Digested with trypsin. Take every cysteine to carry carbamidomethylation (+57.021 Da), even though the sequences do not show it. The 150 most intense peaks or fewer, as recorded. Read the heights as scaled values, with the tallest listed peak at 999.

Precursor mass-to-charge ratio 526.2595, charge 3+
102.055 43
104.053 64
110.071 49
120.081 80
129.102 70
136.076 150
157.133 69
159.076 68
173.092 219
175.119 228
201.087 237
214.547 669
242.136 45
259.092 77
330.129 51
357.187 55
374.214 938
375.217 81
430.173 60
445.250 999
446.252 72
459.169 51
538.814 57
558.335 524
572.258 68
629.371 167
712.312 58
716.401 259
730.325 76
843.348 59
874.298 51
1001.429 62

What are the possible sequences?
AEEELGTMSAIAGAAR
Posterior probability: 0.99

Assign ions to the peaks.
- y5, 445.250
- y4, 374.214
- y6, 558.335
- y8, 716.401
- b2, 201.087
- y1, 175.119
- a2, 173.092
- y7, 629.371
- y4 M+1, 375.217
- internal EE, 259.092
- b7, 730.325
- y5 M+1, 446.252
- internal GT, 159.076
- b5, 572.258
- imm M, 104.053
- b10-H2O, 1001.429
- b8-H2O, 843.348
- b7-H2O, 712.312
- y4-NH3, 357.187
- b3, 330.129
- b4, 459.169
- imm E, 102.055

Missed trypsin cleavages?
None present.

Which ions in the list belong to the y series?
y1, y4, y5, y6, y7 and y8.

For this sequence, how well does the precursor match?
Computed m/z 526.2594, giving +0.3 ppm error.